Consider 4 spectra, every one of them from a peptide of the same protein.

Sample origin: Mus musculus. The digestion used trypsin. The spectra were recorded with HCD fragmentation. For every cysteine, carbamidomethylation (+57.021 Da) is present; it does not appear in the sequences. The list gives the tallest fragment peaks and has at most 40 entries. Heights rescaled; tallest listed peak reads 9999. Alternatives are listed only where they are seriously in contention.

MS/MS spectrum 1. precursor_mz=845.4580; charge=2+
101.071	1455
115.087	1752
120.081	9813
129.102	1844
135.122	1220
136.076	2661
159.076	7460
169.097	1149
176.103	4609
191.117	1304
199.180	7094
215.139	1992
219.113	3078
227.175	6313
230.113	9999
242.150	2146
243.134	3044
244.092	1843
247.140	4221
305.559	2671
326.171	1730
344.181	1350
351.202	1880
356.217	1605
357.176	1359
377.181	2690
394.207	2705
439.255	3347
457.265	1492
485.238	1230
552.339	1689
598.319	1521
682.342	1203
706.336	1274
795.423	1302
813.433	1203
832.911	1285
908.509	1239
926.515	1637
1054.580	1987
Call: LLETIDQLQLEFAR[Deamidated]
How sure: strong, 90%
Fragment ions:
y1	176.103
y2	247.140
y3	394.207
b2	227.175
b3	356.217
b4	457.265
b7	813.433
b8	926.515
b9	1054.580
y1-NH3	159.076
y2-NH3	230.113
y3-NH3	377.181
b4-H2O	439.255
b5-H2O	552.339
b7-H2O	795.423
b8-H2O	908.509
a2	199.180
internal FA-CO	191.117
internal TI	215.139
internal FA	219.113
internal QL	242.150
internal LE	243.134
internal DQ	244.092
internal LET-H2O	326.171
internal LET	344.181
internal IDQ	357.176
immonium Q	101.071
immonium F	120.081

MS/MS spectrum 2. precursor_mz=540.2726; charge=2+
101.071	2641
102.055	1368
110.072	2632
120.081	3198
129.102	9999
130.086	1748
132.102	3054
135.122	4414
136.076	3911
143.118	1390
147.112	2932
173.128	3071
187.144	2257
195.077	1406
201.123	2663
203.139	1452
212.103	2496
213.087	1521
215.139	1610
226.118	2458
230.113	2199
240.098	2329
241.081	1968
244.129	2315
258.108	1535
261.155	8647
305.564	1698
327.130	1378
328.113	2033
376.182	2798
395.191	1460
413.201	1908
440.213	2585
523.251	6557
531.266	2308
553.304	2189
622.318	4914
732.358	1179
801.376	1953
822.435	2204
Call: QESLVFDNK
How sure: very strong, 99%
Fragment ions:
y1	147.112
y2	261.155
y3	376.182
y4	523.251
y5	622.318
y7	822.435
b2	258.108
y1-H2O	129.102
y1-NH3	130.086
y2-NH3	244.129
b2-H2O	240.098
b2-NH3	241.081
b3-H2O	327.130
b3-NH3	328.113
b4-H2O	440.213
b7-H2O	801.376
a1	101.071
a2	230.113
prec-H2O++	531.266
internal SL-CO	173.128
internal SL	201.123
immonium E	102.055
immonium F	120.081

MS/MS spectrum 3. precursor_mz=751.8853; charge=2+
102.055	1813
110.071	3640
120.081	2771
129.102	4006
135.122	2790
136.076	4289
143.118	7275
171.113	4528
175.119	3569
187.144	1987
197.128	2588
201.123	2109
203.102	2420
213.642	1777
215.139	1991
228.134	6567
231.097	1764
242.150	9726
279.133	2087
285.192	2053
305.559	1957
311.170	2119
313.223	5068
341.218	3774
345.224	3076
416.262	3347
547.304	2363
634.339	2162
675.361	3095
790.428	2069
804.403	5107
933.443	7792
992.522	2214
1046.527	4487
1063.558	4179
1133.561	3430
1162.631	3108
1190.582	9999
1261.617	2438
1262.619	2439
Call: AGLAGSLEEQMAGLR
How sure: very strong, 99%
Fragment ions:
y1	175.119
y3	345.224
y4	416.262
y5	547.304
y6	675.361
y7	804.403
y8	933.443
y9	1046.527
y10	1133.561
y11	1190.582
y12	1261.617
b3	242.150
internal GL-CO	143.118
internal GL	171.113
internal SL	201.123
immonium E	102.055
y12 isotope	1262.619

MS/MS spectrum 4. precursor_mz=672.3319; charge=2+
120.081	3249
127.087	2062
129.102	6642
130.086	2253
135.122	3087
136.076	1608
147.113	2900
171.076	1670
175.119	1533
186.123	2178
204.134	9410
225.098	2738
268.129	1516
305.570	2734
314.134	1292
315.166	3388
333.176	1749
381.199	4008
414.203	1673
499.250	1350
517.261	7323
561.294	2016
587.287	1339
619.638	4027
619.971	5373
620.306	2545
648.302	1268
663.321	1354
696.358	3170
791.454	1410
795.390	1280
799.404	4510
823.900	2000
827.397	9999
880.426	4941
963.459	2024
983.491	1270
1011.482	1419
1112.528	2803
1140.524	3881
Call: SHRPAFMPSEGK
How sure: very strong, 99%
Fragment ions:
y1	147.113
y2	204.134
y3	333.176
y5	517.261
y6	648.302
y9	963.459
b2	225.098
b3	381.199
b6	696.358
b7	827.397
b7++	414.203
b9	1011.482
b10	1140.524
y1-H2O	129.102
y1-NH3	130.086
y2-H2O	186.123
y3-H2O	315.166
y5-H2O	499.250
y11-NH3++	620.306
a7	799.404
a9	983.491
a10	1112.528
prec-H2O++	663.321
internal PSE	314.134
immonium F	120.081

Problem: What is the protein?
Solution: Alpha-actinin-3 (Actn3, O88990).

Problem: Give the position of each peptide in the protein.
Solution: SHRPAFMPSEGK (361-372), LLETIDQLQLEFAR (516-529), AGLAGSLEEQMAGLR (671-685), QESLVFDNK (709-717).

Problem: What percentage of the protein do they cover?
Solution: Together they cover 50 out of 900 residues (6%).